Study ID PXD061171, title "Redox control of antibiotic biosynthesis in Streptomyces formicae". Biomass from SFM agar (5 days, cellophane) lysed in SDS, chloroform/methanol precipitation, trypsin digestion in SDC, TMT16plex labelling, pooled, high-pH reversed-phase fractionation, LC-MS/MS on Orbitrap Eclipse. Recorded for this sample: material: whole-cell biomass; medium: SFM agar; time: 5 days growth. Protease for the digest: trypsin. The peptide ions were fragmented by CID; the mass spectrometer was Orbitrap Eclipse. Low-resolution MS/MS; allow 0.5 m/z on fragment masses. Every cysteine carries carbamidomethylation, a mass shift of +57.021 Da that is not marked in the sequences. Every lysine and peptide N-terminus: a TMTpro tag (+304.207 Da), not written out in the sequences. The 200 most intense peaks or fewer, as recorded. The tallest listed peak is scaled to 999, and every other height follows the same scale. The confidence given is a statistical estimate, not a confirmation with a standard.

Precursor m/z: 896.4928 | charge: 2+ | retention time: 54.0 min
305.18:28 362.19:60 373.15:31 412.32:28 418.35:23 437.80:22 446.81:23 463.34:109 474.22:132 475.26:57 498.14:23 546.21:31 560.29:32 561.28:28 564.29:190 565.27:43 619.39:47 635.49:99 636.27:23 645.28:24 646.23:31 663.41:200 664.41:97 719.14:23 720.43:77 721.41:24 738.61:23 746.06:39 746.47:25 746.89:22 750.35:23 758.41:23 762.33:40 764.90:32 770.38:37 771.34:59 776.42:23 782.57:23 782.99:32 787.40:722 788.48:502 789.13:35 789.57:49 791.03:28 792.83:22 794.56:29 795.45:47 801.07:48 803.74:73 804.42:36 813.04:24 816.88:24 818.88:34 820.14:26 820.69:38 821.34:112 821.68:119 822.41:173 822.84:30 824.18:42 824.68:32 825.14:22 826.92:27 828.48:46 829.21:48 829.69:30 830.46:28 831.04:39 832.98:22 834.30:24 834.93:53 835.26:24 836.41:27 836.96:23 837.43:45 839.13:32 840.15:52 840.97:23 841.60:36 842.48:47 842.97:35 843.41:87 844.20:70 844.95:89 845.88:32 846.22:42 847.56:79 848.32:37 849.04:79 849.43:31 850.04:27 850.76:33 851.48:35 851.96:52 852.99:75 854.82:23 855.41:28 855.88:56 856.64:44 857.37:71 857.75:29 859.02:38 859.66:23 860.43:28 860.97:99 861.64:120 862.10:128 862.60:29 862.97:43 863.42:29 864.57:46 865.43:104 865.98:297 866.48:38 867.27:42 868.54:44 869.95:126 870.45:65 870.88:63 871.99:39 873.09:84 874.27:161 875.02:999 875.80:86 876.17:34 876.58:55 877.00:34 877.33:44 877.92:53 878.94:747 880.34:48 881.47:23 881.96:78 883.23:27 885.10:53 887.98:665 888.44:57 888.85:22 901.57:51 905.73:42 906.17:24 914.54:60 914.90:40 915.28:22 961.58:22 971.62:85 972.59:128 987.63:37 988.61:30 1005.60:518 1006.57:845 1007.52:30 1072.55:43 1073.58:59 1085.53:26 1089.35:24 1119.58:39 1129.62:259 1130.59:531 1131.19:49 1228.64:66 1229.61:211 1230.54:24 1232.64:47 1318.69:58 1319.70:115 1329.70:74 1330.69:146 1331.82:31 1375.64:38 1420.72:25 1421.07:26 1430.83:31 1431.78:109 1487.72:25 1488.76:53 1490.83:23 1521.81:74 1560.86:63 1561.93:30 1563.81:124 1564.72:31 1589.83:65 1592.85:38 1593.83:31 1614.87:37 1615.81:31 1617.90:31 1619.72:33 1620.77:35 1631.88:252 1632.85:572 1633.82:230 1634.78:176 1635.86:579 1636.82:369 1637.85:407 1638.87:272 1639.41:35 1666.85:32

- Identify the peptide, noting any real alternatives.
    GTTVGTAIPSETTPR [99%]

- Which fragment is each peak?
  373.15: y3
474.22: y4
787.40: y7
971.62: y9
1072.55: y10
1129.62: y11
1228.64: y12
1329.70: y13
1430.83: y14
362.19: b1
463.34: b2
564.29: b3
663.41: b4
720.43: b5
821.34: b6
1005.60: b8
1318.69: b11
1617.90: b14
770.38: y7-NH3
987.63: b8-H2O
635.49: a4
887.98: p-H2O 2+
475.26: y4 M+1
664.41: b4 M+1
721.41: b5 M+1

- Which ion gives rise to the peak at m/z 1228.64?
  The peak at m/z 1228.64 is the ion y12, which here means the last 12 residues (VGTAIPSETTPR), charge 1+.

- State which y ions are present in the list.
  y3, y4, y7, y9, y10, y11, y12, y13 and y14.